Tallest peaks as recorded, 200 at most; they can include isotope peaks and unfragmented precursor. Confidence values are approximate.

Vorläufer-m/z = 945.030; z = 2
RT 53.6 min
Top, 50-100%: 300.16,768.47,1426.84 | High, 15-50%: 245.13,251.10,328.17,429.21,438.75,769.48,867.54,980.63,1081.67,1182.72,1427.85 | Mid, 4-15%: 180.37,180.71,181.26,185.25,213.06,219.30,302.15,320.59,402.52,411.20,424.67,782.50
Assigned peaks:
768.47 y7
867.54 y8 +V
980.63 y9 +L
1081.67 y10 +T
1182.72 y11 +T
1426.84 y13 +PF
300.16 b3 +IAD
245.13 PF internal
769.48 y7 13C
1427.85 y13 13C
Peptide candidates:
  IADYPFTTLVPNLGIVR (prob. 90%)
Calculated monoisotopic mass: 1888.0458 Da; Protein: GTPase Obg (obg, Q8KAF0); Precursor neutral mass: 1888.045 Da; Order taken from the database: I1-D3, P5-F6, P11-R17

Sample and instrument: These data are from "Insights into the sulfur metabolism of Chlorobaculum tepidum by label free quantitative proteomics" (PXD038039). The sample analysed here came from Chlorobaculum tepidum TLS. Conditions of this sample: material: extracellular sulfur globules; time: 40 hours post incubation. Digestion: trypsin. The spectra were recorded with HCD fragmentation.